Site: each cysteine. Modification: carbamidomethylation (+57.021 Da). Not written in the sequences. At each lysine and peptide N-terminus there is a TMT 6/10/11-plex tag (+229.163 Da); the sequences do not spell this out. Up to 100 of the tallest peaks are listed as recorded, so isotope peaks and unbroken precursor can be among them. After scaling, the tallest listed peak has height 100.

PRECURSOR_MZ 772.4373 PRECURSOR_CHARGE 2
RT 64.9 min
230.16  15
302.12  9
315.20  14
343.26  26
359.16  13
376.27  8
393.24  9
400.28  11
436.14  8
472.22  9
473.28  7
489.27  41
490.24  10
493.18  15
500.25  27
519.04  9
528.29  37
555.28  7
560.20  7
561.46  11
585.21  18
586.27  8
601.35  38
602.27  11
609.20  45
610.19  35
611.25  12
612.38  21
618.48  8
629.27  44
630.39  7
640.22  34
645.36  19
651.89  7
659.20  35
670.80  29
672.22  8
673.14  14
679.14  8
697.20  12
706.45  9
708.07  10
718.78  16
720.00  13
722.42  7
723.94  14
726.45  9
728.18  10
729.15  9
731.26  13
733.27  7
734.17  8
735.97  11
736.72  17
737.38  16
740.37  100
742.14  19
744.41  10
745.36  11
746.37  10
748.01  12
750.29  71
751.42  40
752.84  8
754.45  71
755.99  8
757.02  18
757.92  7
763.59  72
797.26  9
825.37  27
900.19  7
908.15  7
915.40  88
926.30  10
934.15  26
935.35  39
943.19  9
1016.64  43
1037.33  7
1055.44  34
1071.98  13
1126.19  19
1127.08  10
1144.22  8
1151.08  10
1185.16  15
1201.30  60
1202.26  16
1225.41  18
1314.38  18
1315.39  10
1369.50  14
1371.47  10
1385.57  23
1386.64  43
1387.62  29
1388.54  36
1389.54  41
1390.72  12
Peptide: LGQTPVTEAVSGR
Posterior probability: 99%
Could also be: none close
Chemical formula: C63[13C]4H115N18[15N]O22
Share of listed intensity explained: 33%
Species: Homo sapiens
Residues the ladder does not order: A9-G12
Peak identities: y3-NH3+ = 302.12; a1+ = 315.20; b1+ = 343.26; b2+ = 400.28; y5-NH3+ = 472.22; y5+ = 489.27; y5+ isotope = 490.24; a3+ = 500.25; b3+ = 528.29; y12++ or a4+ = 601.35; b4-NH3+ = 612.38; b4+ = 629.27; b4+ isotope = 630.39; b5+ = 726.45; precursor-H2O++ = 763.59; b6+ = 825.37; y9+ = 915.40; b7+ = 926.30; y10+ = 1016.64; b8-H2O+ = 1037.33; b8+ = 1055.44; y12+ = 1201.30; y12+ isotope = 1202.26; b12+ = 1369.50

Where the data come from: Origin (species): Homo sapiens. The study tests whether modulating Wnt signalling (WNT3A, WNT4, WNT5A, WNT5B, WNT5A plus WNT5B, or the tankyrase inhibitor G007-LK) helps hiPSC-derived stage 7 insulin-producing cells mature toward adult human islets. Cells from three hiPSC lines at stages S6, S7 day 7, S7 day 14 and Wnt-modulated S7 cells, together with pooled adult human islets, were compared by TMT 11-plex global proteomics. Each LC-MS run is one basic-pH fraction of a multiplexed pool, so each run holds all conditions. Conditions of this sample: run type: fraction series; material: hiPSC-derived pancreatic endocrine cells and adult pancreatic islets (mixed in TMT pool); extract: basic pH reversed-phase peptide fraction. The proteins underwent trypsin digestion. Instrument: Orbitrap Fusion; fragmentation: CID. Low-resolution MS/MS; allow 0.5 m/z on fragment masses.